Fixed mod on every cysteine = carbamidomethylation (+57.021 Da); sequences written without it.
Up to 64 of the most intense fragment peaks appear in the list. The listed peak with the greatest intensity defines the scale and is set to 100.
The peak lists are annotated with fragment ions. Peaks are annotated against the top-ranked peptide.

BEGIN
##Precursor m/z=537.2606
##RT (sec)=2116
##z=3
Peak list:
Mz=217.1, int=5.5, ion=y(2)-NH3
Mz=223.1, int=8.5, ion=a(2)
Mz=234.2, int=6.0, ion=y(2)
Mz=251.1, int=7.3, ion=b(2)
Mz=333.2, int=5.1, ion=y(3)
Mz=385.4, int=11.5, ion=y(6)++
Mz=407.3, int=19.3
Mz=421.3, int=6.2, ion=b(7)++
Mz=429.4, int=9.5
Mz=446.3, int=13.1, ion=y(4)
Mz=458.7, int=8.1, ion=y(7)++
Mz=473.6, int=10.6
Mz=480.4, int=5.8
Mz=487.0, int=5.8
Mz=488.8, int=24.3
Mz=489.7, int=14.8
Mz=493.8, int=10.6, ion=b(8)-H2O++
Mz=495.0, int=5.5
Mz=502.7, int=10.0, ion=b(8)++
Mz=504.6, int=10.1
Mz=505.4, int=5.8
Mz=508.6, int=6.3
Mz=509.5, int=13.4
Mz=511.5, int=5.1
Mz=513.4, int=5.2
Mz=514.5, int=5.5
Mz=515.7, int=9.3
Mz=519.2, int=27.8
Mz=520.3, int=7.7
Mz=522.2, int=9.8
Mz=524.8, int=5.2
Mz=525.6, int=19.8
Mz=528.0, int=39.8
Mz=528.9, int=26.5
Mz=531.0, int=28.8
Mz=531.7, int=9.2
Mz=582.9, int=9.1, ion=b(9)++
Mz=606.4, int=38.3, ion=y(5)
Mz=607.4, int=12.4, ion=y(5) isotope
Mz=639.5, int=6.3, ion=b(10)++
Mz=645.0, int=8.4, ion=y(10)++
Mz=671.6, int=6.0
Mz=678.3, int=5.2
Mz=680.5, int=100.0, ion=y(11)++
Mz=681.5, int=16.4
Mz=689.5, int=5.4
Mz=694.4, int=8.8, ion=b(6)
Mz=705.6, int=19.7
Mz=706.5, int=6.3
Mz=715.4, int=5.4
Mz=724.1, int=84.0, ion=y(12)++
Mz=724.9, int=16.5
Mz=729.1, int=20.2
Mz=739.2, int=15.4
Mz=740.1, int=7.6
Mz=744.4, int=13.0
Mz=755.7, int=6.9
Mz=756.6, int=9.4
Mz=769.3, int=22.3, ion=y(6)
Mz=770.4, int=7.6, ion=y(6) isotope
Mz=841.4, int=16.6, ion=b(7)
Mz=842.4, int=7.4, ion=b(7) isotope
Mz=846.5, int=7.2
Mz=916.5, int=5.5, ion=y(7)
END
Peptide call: YSARTDFYCLVSK
Probability: 99%
Modified residues: only the fixed ones
Elemental formula: C72H108N18O22S
Intensity explained: 46%
Bond coverage: 9 of 12
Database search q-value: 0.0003
Measured neutral mass: 1608.760 Da
Peptide ends: one end was not made by the enzyme

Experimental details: Sample details: run type: standard; material: synthetic tryptic peptide pool. The fragmentation method was CID, and the measurements were made on Orbitrap Fusion ETD. Fragments were measured at unit resolution, so match them within 0.5 m/z. The sample consists of synthetic peptides.